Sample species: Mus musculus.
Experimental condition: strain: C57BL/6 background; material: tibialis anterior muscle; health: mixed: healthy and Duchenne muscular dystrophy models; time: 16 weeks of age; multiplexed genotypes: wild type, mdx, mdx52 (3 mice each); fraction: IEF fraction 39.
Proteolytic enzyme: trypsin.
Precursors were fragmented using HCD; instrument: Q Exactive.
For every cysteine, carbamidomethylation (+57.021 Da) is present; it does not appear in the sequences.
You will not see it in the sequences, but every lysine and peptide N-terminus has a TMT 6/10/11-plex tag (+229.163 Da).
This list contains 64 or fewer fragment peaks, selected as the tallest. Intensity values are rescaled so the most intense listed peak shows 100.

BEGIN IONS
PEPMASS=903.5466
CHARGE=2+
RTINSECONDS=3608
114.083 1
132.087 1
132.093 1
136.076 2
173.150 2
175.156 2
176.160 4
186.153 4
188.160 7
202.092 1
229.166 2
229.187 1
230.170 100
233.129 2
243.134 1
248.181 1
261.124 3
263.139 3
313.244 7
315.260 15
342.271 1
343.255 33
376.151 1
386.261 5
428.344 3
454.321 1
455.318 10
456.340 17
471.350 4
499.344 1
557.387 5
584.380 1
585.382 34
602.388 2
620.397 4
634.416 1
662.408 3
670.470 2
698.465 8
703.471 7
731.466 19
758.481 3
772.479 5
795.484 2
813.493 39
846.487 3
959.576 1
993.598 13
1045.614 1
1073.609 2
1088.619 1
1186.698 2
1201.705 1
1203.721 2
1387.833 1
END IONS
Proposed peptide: LLEIDPYLKPF
Confidence in the match: 0.99
Chemical formula: C83[13C]8H142N14[15N]2O21; Error: +2.3 ppm; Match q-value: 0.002; Neutral mass: 1805.079 Da; Termini: one end was not made by the enzyme
Ion assignments: {"136.08": "immonium Y", "230.17": "intact tag", "233.13": "int. PY-CO", "243.13": "int. LE", "261.12": "int. PY", "263.14": "y2", "315.26": "a1", "343.26": "b1", "376.15": "int. DPY", "428.34": "a2", "455.32": "int. KP", "456.34": "b2", "471.35": "int. LK", "557.39": "a3", "585.38": "b3", "602.39": "y3-H2O", "620.40": "y3", "634.42": "int. YLK", "670.47": "a4", "698.47": "b4", "731.47": "int. PYLK", "772.48": "b9^2", "795.48": "b5-H2O", "813.49": "b5", "993.60": "y6", "1045.61": "a7", "1073.61": "b7", "1186.70": "b8"}